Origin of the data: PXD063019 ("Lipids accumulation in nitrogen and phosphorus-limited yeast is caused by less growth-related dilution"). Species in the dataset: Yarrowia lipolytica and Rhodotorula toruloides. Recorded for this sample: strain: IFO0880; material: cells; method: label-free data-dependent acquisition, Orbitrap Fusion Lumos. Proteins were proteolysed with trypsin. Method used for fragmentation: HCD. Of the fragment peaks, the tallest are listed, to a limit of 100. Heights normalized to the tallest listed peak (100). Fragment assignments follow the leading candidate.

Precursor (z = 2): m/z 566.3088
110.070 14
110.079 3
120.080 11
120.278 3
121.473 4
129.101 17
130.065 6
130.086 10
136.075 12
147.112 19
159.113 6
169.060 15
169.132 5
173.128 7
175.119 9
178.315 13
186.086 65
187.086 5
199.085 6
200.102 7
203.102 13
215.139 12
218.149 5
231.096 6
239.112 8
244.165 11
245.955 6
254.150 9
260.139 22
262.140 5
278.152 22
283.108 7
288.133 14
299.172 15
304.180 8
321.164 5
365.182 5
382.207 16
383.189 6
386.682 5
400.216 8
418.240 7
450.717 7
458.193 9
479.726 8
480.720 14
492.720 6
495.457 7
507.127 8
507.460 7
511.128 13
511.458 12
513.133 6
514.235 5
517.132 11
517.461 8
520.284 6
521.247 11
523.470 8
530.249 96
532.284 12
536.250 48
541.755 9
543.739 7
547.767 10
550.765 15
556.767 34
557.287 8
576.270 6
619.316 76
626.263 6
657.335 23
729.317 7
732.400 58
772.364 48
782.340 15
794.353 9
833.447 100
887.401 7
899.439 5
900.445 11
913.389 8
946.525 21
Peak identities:
- y8, 833.447
- y6, 619.316
- b2, 186.086
- y7, 732.400
- y9, 946.525
- b4-H2O, 382.207
- b3, 299.172
- b2-NH3, 169.060
- y5, 532.284
- y1, 175.119
- b4, 400.216
- y4, 418.240
- b4-NH3, 383.189
Proposed sequence: ANITISNSVGR - 99%
Monoisotopic mass: 1130.6044 Da | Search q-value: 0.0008